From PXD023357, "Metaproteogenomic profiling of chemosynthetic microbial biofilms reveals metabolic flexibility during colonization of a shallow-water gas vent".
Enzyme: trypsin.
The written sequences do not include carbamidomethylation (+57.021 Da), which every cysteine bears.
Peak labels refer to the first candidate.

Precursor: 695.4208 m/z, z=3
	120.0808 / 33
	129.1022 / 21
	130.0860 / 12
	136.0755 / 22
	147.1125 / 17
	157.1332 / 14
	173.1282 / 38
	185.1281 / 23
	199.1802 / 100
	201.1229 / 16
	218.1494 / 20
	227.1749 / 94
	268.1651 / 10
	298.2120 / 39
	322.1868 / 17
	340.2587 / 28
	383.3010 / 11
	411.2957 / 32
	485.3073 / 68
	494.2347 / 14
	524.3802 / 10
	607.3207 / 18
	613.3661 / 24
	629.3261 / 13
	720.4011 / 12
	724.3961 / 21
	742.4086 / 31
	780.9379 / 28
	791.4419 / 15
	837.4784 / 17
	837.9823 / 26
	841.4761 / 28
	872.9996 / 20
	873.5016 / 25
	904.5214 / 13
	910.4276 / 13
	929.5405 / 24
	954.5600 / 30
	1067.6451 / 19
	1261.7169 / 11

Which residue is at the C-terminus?
It is lysine (K).

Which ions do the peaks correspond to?
147.1125 is y1; 218.1494 is y2; 485.3073 is y5; 613.3661 is y7; 742.4086 is y8; 841.4761 is y9; 954.5600 is y10; 1067.6451 is y11; 1261.7169 is y13; 724.3961 is y15^2; 780.9379 is y16^2; 837.4784 is y17^2; 872.9996 is y18^2; 929.5405 is y19^2; 227.1749 is b2; 340.2587 is b3; 411.2957 is b4; 524.3802 is b5; 129.1022 is y1-H2O; 130.0860 is y1-NH3; 201.1229 is y2-NH3; 199.1802 is a2; 383.3010 is a4; 157.1332 is IA-CO internal; 185.1281 is IA internal; 268.1651 is PGL internal; 298.2120 is LIA internal; 837.9823 is y17^2+i; 873.5016 is y18^2+i

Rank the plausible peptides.
LLIALLADGHLLVEGAPGLAK
Conf.: very high, 99%

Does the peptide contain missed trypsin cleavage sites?
No, none.

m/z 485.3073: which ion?
What appears at m/z 485.3073 is y5, namely the last 5 residues (PGLAK), charge 1+.

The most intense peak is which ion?
What appears at m/z 199.1802 is a2, namely the first 2 residues (LL), charge 1+, minus CO.

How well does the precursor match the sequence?
Calculated m/z: 695.4208; error: 0.0 ppm.